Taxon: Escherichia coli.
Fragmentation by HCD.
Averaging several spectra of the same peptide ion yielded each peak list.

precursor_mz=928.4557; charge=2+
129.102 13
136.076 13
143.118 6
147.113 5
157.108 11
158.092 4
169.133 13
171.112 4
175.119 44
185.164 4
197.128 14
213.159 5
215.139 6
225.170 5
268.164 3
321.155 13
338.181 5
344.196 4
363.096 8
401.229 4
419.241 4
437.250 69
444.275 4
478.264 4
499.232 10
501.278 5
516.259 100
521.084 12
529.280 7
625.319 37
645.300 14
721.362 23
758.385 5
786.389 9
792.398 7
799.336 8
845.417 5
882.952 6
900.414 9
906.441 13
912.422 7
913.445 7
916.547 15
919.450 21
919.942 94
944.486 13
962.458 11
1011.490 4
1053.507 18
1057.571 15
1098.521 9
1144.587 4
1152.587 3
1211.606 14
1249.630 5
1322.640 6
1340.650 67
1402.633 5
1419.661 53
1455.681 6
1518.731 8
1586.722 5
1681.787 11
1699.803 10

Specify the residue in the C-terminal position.
R = arginine.

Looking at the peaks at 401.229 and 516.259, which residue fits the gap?
Here the gap is 115.030, a match for aspartate (D) with its residue mass of 115.027.

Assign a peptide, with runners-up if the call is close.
{"RIMDELSVISC[+57.0215]DVYR": 0.99}

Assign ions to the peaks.
516.26,b4+
919.94,p-NH3++
437.25,y3+
1340.65,y11+
1419.66,b12+
175.12,y1+
919.45,p-H2O++
1057.57,b9+
645.30,b5+
1211.61,y10+
321.16,y2-NH3+
944.49,b8+
136.08,Y immonium
1681.79,b14+
157.11,y1-H2O+
499.23,b4-NH3+
1699.80,y14+
1098.52,y9+
799.34,y6+
1518.73,b13+
363.10,internal-SC[+57.0215]D
912.42,y7+
1455.68,y12+
1322.64,y11-H2O+
1586.72,y13+
845.42,b7+
758.39,b6+
338.18,y2+
213.16,internal-VI
1402.63,b12-NH3+
158.09,y1-NH3+
401.23,b3+
419.24,y3-H2O+
1011.49,y8+
185.16,internal-VI-CO

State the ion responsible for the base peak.
mz=516.259; ion=b4+; description=the first 4 residues (RIMD), charge 1+

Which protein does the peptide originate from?
Phosphoenolpyruvate carboxylase (ppc, P00864), residues 655 to 669.